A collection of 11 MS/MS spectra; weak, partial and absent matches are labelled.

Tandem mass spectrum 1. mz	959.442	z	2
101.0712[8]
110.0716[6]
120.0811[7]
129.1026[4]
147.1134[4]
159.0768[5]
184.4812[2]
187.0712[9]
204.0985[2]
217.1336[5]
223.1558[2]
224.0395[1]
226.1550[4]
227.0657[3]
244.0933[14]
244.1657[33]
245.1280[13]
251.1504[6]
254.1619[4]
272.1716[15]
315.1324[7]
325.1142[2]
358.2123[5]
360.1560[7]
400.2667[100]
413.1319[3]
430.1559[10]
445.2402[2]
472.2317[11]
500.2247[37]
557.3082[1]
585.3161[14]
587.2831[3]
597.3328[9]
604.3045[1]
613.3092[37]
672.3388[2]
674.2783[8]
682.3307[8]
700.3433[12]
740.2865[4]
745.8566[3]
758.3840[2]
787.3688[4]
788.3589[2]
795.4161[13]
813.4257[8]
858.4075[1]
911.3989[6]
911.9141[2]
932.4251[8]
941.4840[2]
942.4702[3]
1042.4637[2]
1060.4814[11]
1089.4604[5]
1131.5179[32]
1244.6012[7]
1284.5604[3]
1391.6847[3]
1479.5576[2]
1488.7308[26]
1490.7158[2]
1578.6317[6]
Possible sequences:
- DAQDPFIAQC[+71.0371]ENDPRK - high
What each peak is: y1 at 147.1134; y3 at 400.2667; y6 at 758.3840; y7 at 932.4251; y8 at 1060.4814; y9 at 1131.5179; y10 at 1244.6012; y11 at 1391.6847; y12 at 1488.7308; b2 at 187.0712; b3 at 315.1324; b4 at 430.1559; b6 at 674.2783; b7 at 787.3688; b8 at 858.4075; y1-H2O at 129.1026; y8-H2O at 1042.4637; b4-NH3 at 413.1319; a2 at 159.0768; PF-CO internal at 217.1336; QD internal at 244.0933; PF internal at 245.1280; PR internal at 254.1619; PFI internal at 358.2123; DPF internal at 360.1560; PFIAQ internal at 557.3082; imm Q at 101.0712; imm F at 120.0811

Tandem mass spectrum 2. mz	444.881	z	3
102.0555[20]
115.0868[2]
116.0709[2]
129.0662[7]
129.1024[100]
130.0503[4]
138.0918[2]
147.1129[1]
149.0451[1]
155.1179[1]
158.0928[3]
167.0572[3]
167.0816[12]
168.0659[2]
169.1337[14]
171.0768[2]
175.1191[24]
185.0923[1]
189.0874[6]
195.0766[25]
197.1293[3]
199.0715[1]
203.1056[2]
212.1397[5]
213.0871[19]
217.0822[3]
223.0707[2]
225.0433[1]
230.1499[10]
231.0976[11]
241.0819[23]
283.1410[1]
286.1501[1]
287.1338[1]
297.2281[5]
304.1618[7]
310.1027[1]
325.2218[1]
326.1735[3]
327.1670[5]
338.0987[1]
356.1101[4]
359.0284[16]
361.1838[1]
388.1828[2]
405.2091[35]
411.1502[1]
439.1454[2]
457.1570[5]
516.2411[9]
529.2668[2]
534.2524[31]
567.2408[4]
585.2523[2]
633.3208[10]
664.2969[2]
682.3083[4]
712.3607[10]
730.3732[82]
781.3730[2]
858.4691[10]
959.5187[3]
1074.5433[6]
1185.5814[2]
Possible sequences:
- EEDTKPVETER - very high
What each peak is: y1 at 175.1191; y2 at 304.1618; y3 at 405.2091; y3(2+) at 203.1056; y4 at 534.2524; y5 at 633.3208; y6 at 730.3732; y7 at 858.4691; y8 at 959.5187; y9 at 1074.5433; y1-NH3 at 158.0928; y2-H2O at 286.1501; y2-NH3 at 287.1338; y3-NH3 at 388.1828; y4-H2O at 516.2411; y6-H2O at 712.3607; y9-NH3(2+) at 529.2668; y10-H2O at 1185.5814; b2-H2O at 241.0819; b3-H2O at 356.1101; b4-H2O at 457.1570; b5-H2O at 585.2523; b6-H2O at 682.3083; b7-H2O at 781.3730; a1 at 102.0555; a2 at 231.0976; PV-CO internal at 169.1337; DT-CO internal at 189.0874; PV internal at 197.1293; DT-H2O internal at 199.0715; TK-H2O internal at 212.1397; DT internal at 217.0822; TK internal at 230.1499; KPV internal at 325.2218; PVE internal at 326.1735

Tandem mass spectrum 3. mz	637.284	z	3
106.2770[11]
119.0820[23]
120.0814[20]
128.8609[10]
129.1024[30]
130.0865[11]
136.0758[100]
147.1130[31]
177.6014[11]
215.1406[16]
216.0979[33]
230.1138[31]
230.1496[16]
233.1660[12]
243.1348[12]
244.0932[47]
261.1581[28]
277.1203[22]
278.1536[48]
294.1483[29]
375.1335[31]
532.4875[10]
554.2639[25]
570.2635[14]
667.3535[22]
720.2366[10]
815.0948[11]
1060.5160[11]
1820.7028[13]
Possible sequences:
- NEMM[Oxidation]DTITQYIFEMK - high
- NEM[Oxidation]MDTITQYIFEMK - very low
What each peak is for the leading candidate: y1 at 147.1130; y2 at 278.1536; y4 at 554.2639; y5 at 667.3535; b2 at 244.0932; b3 at 375.1335; y1-H2O at 129.1024; y1-NH3 at 130.0865; b6-H2O at 720.2366; a2 at 216.0979; TI internal at 215.1406; TQ internal at 230.1138; IF-CO internal at 233.1660; IF internal at 261.1581; FE internal at 277.1203; imm F at 120.0814; imm Y at 136.0758

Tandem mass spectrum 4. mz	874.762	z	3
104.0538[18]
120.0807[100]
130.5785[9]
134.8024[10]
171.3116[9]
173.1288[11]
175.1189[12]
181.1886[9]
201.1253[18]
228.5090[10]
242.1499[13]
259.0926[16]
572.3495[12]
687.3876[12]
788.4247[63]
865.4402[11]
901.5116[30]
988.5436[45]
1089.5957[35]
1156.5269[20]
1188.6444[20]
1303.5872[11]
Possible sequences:
- IMVAGHM[Oxidation]DEVGFMVTSITDNGLLR - low
- IM[Oxidation]VAGHMDEVGFMVTSITDNGLLR - very low
What each peak is for the leading candidate: y1 at 175.1189; y5 at 572.3495; y6 at 687.3876; y7 at 788.4247; y8 at 901.5116; y9 at 988.5436; y10 at 1089.5957; y11 at 1188.6444; b11 at 1156.5269; b12 at 1303.5872; VT-CO internal at 173.1288; VT internal at 201.1253; imm M at 104.0538; imm F at 120.0807

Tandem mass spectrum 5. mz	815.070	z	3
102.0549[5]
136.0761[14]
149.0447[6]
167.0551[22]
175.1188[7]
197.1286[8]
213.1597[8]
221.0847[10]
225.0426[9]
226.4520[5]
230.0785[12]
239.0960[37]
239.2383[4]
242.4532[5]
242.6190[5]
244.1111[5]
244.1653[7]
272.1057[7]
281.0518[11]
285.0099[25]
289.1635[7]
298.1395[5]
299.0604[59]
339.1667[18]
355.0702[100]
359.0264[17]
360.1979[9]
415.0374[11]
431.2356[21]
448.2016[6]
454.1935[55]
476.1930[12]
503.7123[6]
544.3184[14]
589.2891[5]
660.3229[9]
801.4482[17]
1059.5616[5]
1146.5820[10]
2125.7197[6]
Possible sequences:
- [-17.0265]-QLNDAPC[+71.0371]GFLALSEEGSIIAANR - high
What each peak is: y1 at 175.1188; y2 at 289.1635; y3 at 360.1979; y4 at 431.2356; y5 at 544.3184; y8 at 801.4482; y10 at 1059.5616; y11 at 1146.5820; b3 at 339.1667; b4 at 454.1935; a2 at 197.1286; PC[+71.0371]GF internal at 476.1930; imm E at 102.0549

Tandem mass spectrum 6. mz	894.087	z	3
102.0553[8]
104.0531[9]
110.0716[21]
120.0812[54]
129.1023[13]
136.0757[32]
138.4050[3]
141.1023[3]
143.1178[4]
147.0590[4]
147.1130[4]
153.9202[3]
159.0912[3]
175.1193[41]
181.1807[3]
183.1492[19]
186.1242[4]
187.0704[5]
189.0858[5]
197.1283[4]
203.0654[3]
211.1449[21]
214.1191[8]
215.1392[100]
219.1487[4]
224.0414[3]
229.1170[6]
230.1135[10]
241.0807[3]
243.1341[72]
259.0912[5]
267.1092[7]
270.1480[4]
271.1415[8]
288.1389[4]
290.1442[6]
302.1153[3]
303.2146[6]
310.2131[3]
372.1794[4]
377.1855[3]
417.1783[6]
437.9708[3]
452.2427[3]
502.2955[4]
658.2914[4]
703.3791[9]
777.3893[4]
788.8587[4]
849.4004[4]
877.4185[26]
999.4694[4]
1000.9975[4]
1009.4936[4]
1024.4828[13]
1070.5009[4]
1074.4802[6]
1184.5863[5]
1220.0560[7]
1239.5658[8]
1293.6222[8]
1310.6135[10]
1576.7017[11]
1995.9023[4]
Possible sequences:
- LEEGFTQWIHEANTFC[+71.0371]NSLVDR - high
What each peak is: y1 at 175.1193; y2 at 290.1442; y4 at 502.2955; y6 at 703.3791; y7 at 877.4185; y8 at 1024.4828; y10 at 1239.5658; y11 at 1310.6135; y13 at 1576.7017; y13(2+) at 788.8587; b2 at 243.1341; b3 at 372.1794; a2 at 215.1392; EG internal at 187.0704; TQ internal at 230.1135; EE-H2O internal at 241.0807; EE internal at 259.0912; HE internal at 267.1092; imm E at 102.0553; imm H at 110.0716; imm F at 120.0812; imm W at 159.0912

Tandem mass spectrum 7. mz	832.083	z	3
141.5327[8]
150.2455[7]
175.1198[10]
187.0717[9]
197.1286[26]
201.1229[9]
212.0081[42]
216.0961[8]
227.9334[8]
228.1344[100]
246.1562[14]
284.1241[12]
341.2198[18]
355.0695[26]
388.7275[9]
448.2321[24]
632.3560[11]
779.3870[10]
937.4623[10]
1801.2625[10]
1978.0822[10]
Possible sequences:
- LNIPVISAGM[Oxidation]DTVTESAM[Oxidation]AIAMAR - high
What each peak is: y1 at 175.1198; y2 at 246.1562; y4 at 448.2321; y6 at 632.3560; y7 at 779.3870; y9 at 937.4623; b2 at 228.1344; b3 at 341.2198; PV internal at 197.1286; IS internal at 201.1229; SAG internal at 216.0961

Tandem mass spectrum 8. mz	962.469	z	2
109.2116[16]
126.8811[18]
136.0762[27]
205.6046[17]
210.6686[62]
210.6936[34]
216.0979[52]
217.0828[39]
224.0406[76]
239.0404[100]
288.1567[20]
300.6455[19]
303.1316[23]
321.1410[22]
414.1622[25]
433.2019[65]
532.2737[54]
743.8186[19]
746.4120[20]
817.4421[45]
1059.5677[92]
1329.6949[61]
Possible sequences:
- TDSQYGNVEIATLVNDGK - high
What each peak is: y4 at 433.2019; y5 at 532.2737; y7 at 746.4120; y8 at 817.4421; y10 at 1059.5677; y13 at 1329.6949; b2 at 217.0828; b4-H2O at 414.1622; SQ internal at 216.0979; imm Y at 136.0762

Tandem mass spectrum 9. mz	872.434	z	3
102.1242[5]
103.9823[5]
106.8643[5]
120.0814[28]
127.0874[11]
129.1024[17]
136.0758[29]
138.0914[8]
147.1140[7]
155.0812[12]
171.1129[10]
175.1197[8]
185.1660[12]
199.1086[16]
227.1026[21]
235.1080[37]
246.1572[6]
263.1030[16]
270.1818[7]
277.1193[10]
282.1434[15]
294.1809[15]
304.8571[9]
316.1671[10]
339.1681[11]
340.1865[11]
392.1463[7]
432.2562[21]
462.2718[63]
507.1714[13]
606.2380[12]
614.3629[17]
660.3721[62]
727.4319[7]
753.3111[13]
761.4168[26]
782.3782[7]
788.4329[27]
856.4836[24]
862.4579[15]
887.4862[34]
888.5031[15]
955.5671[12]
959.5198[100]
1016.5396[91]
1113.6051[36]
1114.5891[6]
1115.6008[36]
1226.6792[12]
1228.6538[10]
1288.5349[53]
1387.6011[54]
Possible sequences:
- DFEDVFEKYDVIVGPTTPTPAFK - very high
What each peak is: y1 at 147.1140; y2 at 294.1809; y4 at 462.2718; y6 at 660.3721; y7 at 761.4168; y8 at 862.4579; y9 at 959.5198; y10 at 1016.5396; y11 at 1115.6008; b2 at 263.1030; b3 at 392.1463; b4 at 507.1714; b5 at 606.2380; b6 at 753.3111; b10 at 1288.5349; b11 at 1387.6011; y1-H2O at 129.1024; a2 at 235.1080; GP-CO internal at 127.0874; GP internal at 155.0812; PT-CO internal at 171.1129; PT internal at 199.1086; IVG internal at 270.1818; FE internal at 277.1193; PAF internal at 316.1671; imm F at 120.0814; imm Y at 136.0758

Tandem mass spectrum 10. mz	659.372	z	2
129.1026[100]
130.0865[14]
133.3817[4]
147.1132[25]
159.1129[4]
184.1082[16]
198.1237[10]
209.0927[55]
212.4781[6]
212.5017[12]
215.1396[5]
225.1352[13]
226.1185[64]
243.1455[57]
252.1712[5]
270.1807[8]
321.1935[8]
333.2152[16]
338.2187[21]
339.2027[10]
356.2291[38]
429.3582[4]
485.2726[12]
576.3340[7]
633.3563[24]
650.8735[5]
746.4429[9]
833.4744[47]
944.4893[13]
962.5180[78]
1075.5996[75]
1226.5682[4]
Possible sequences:
- NKLESLGGSVSVK - very high
What each peak is: y1 at 147.1132; y3 at 333.2152; y6 at 576.3340; y7 at 633.3563; y8 at 746.4429; y9 at 833.4744; y10 at 962.5180; y11 at 1075.5996; b2 at 243.1455; b3 at 356.2291; b4 at 485.2726; y1-H2O at 129.1026; y1-NH3 at 130.0865; b2-H2O at 225.1352; b2-NH3 at 226.1185; b3-H2O at 338.2187; b3-NH3 at 339.2027

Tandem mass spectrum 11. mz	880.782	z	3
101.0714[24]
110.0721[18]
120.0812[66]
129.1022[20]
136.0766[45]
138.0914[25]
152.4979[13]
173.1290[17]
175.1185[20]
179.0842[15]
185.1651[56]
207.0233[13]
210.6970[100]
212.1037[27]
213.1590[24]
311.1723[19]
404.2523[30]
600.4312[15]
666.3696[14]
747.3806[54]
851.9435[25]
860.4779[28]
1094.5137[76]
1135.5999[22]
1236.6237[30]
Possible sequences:
- VLGDFRENYPNVTFQLVEDGSIK - high
What each peak is: y4 at 404.2523; y7 at 747.3806; y8 at 860.4779; y10 at 1135.5999; y11 at 1236.6237; b2 at 213.1590; b9 at 1094.5137; y1-H2O at 129.1022; a2 at 185.1651; PN internal at 212.1037; PNV internal at 311.1723; imm Q at 101.0714; imm F at 120.0812; imm Y at 136.0766

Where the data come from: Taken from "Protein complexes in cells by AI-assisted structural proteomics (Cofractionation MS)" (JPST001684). The specimen is from Bacillus subtilis subsp. subtilis str. 168. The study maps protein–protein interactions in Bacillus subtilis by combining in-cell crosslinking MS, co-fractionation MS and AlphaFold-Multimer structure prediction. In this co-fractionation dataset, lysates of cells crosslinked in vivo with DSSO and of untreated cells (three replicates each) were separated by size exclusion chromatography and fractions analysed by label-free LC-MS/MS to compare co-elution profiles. Protease: trypsin. Instrument for these spectra: Q Exactive.